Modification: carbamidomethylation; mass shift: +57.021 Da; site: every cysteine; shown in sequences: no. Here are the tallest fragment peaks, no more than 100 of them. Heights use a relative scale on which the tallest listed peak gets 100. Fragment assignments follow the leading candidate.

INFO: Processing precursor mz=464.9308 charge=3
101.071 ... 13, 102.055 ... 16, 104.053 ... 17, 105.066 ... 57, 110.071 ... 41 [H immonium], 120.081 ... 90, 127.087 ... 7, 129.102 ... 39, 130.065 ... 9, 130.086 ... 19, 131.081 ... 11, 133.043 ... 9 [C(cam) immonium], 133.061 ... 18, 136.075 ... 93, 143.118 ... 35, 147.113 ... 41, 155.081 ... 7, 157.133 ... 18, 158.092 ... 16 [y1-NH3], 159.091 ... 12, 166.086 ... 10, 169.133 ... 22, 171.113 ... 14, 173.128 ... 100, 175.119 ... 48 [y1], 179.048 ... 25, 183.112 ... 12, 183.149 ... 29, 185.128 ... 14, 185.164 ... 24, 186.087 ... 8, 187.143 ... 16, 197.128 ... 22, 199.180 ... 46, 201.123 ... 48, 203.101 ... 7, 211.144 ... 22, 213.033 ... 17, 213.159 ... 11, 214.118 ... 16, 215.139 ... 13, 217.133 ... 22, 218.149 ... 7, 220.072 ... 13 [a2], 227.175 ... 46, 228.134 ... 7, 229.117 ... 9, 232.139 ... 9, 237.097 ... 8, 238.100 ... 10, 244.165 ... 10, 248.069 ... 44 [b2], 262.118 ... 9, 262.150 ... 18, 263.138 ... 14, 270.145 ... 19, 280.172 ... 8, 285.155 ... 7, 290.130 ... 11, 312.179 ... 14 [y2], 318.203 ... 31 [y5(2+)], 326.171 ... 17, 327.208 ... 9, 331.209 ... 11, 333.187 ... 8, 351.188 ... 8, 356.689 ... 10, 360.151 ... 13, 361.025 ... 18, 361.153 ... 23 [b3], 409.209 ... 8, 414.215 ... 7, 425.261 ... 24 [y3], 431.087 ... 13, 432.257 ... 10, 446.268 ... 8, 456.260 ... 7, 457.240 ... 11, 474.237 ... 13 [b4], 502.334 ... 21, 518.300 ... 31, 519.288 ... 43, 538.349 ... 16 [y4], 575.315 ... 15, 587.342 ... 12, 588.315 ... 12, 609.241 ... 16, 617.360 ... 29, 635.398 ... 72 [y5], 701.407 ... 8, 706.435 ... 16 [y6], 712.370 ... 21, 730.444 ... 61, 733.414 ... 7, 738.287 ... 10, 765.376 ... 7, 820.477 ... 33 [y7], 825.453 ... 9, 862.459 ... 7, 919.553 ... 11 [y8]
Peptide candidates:
#1 SCLLVNAPLIHR: 0.99
PTMs: only the fixed ones
Elemental formula: C61H105N19O16S
Calculated monoisotopic mass: 1391.7707 Da
Error: -0.1 ppm
Explained intensity: 20%
Cleavages seen: 10 of 11
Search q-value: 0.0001

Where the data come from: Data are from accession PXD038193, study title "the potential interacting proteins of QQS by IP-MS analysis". The sample was sourced from Arabidopsis thaliana. Experimental condition: material: anthers; time: flower stage 12-15; genotype: QQS overexpression (35S:QQS-Flag); extract: anti-FLAG immunoprecipitation. Protease: trypsin. How were the spectra acquired? On LTQ, using HCD.